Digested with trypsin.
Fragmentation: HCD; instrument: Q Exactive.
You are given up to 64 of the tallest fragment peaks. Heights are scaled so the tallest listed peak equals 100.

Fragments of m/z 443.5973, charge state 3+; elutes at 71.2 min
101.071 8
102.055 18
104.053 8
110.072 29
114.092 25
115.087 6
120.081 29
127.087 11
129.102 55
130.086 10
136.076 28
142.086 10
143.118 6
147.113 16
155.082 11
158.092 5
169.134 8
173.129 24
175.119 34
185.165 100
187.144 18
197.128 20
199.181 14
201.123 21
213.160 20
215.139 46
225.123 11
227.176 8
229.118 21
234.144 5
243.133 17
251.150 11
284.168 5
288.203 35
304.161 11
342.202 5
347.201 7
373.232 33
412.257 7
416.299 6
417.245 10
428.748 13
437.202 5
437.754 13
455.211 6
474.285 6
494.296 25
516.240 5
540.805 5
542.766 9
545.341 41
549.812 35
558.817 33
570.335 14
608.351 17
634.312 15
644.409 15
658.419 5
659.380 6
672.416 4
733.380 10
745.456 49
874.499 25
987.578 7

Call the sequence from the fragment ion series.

Precursor (3+) at m/z 443.5973: neutral mass 1327.770 Da.

The y ladder begins at 19.018 (water plus a proton) and is read from the C-terminus:
y1 175.119: +156.101 = R
y2 288.203: +113.084 = L/I
y3 417.245: +129.042 = E
y4 545.341: +128.096 = K
y5 644.409: +99.068 = V
y6 745.456: +101.047 = T
y7 874.499: +129.043 = E
y8 987.578: +113.079 = L/I
Subtract the last y ion from the whole peptide (MH+): 341.20 = a stretch that the mass alone does not identify

Reading the b ions from the N-terminus, with a proton (1.007) as the start:
b2 213.160: +212.153 = maybe L/I + V; order not shown
b3 342.202: +129.042 = E

Together the steps give [212.153]ELETVKELR, with each open stretch written as its mass. Leu and Ile weigh the same, so both are written L.

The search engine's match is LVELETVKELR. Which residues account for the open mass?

Gap 212.153 -> LV (212.152)
Whole peptide: calculated 1327.771 Da, measured 1327.770.

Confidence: almost certain
Fragment annotation:
  185.165 a2
  745.456 y6
  215.139 int. EL-CO
  545.341 y4
  549.812 y9-H2O^2
  288.203 y2
  175.119 y1
  373.232 y6^2
  558.817 y9^2
  494.296 y8^2
  874.499 y7
  173.129 int. TV-CO
  229.118 int. VE
  201.123 int. TV
  213.160 b2
  102.055 immonium E
  243.133 int. EL
  608.351 y10^2
  644.409 y5
  437.754 y7^2
  428.748 y7-H2O^2
  225.123 int. EL-H2O
  417.245 y3
  987.578 y8
  342.202 b3
  158.092 y1-NH3